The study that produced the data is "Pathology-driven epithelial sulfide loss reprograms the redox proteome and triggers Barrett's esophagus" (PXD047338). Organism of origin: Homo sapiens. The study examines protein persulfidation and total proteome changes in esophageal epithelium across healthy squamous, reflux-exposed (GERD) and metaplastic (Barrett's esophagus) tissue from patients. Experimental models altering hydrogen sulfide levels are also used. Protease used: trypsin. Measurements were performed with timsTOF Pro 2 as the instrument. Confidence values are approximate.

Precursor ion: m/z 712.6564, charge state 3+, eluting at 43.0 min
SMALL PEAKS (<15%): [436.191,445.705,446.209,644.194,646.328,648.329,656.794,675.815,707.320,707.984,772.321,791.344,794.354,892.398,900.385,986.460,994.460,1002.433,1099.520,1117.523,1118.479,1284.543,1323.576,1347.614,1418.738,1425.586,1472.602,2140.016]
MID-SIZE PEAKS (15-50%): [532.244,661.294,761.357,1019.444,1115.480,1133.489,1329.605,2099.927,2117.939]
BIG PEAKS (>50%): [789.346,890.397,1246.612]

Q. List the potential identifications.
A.
1) HPNSPLDEENLTQENQDR, 0.99

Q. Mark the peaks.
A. 532.244 -> y4 | 661.294 -> y5 | 789.346 -> y6 | 1117.523 -> y9 | 436.191 -> b4 | 646.328 -> b6 | 761.357 -> b7 | 890.397 -> b8 | 445.705 -> b8(2+) | 1019.444 -> b9 | 1133.489 -> b10 | 1347.614 -> b12 | 772.321 -> y6-NH3 | 986.460 -> y8-NH3 | 1099.520 -> y9-H2O | 1472.602 -> y12-H2O | 1115.480 -> b10-H2O | 1329.605 -> b12-H2O | 794.354 -> b14-NH3(2+)

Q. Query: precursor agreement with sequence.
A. -2.0 ppm, based on a calculated m/z of 712.6578.

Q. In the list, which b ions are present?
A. b4, b6, b7, b8, b9, b10 and b12.